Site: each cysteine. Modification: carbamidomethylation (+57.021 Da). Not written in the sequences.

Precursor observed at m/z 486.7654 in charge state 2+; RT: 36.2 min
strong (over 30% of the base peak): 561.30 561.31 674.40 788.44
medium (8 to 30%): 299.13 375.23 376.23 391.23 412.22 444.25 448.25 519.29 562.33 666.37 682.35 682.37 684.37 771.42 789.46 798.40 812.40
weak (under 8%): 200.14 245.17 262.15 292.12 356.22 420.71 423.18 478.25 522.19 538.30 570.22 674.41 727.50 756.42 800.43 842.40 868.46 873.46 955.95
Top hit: SPNLWLSR
Probability correct: 99%
Chemical formula: C44H69N13O12
Calculated monoisotopic mass: 971.5189 Da
Share of listed intensity explained: 56%
Bond coverage: 6 of 7
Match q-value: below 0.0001
Observed mass: 971.516 Da
Matched peaks:
262.15,y2
375.23,y3
561.31,y4
674.40,y5
788.44,y6
299.13,b3
412.22,b4
798.40,b7
771.42,y6-NH3
868.46,y7-NH3
478.25,precursor-NH3++

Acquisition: The sample was obtained from Chryseobacterium nematophagum. Recorded for this sample: material: culture supernatant (secreted proteins); genotype: wild type; time: overnight culture; extract: TCA precipitation. The digest was prepared with trypsin. Measurements were performed with timsTOF HT as the instrument.